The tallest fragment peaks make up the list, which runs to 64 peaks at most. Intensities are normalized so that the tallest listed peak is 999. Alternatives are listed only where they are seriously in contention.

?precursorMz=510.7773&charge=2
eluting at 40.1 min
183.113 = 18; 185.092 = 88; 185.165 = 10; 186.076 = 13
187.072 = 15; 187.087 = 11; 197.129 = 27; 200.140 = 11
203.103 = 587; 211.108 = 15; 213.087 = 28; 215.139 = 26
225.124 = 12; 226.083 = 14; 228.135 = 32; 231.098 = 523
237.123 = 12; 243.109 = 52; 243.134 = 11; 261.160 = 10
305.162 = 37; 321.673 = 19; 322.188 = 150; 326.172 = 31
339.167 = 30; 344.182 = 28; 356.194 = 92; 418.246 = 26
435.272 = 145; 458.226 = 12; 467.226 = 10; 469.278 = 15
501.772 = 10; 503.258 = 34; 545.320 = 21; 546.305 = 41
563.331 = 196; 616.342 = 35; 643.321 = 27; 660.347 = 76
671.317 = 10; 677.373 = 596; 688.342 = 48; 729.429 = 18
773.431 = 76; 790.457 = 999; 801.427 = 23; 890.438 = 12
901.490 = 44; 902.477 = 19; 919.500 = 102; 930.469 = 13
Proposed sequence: TELNQLFR
P(correct): 99%
Next best: none close
Modified residues: none
Calculated mass: 1019.5400 Da
Mass error: +0.1 ppm
Backbone bonds with an ion: 6 of 7
Species: Chlorobaculum tepidum
Observed mass: 1019.540 Da
Order taken from the database: F7-R8
Assignments: internal LN-CO (200.140), a2 (203.103), b2-H2O (213.087), internal EL-CO (215.139), internal EL-H2O (225.124), internal LN (228.135), b2 (231.098), internal NQ (243.109), internal EL (243.134), internal LF (261.160), y2-NH3 (305.162), y2 (322.188), b3-H2O (326.172), b3 (344.182), internal LNQ (356.194), y3-NH3 (418.246), y3 (435.272), b4 (458.226), internal LNQL (469.278), prec-H2O 2+ (501.772), internal NQLF (503.258), y4-H2O (545.320), y4-NH3 (546.305), y4 (563.331), y5-NH3 (660.347), y5 (677.373), y6-NH3 (773.431), y6 (790.457), y7-H2O (901.490), y7-NH3 (902.477), y7 (919.500)

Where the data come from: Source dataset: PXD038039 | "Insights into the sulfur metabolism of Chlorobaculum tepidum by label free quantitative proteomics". The sample material stems from Chlorobaculum tepidum TLS. Sample details: material: extracellular sulfur globules; time: 40 hours post incubation. The proteins had been digested by trypsin. Fragmentation used: HCD.